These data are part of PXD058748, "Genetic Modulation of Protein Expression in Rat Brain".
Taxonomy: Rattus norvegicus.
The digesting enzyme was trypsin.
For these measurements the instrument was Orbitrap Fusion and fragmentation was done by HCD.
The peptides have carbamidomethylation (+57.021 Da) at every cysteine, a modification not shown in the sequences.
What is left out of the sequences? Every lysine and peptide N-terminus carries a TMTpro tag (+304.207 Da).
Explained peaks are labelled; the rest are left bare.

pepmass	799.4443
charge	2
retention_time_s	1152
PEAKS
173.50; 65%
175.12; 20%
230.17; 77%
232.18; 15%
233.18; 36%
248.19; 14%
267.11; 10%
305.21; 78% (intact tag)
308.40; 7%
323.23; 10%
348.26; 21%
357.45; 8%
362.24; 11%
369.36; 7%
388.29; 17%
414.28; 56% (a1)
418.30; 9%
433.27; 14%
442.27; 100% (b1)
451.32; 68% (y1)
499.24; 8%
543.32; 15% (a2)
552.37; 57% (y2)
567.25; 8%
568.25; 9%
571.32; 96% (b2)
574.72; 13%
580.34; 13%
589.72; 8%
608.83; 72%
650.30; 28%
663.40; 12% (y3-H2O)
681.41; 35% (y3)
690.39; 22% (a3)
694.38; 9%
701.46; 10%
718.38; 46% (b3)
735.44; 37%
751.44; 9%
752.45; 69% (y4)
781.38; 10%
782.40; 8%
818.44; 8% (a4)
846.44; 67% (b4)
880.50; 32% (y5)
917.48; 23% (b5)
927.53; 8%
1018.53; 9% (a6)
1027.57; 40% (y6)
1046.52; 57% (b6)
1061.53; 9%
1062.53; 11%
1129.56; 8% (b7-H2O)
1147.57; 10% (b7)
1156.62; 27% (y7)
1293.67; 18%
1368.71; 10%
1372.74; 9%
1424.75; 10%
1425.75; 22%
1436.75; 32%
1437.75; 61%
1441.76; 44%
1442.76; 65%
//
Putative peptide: HEFQAETK
Posterior probability: 99%
PTMs: only the fixed ones | Precursor error: -1.0 ppm | Source protein: Heat shock protein 75 kDa, mitochondrial (Trap1, Q5XHZ0) | Protein positions: 90-97 | Protein's organism: Rattus norvegicus | Precursor neutral mass: 1596.874 Da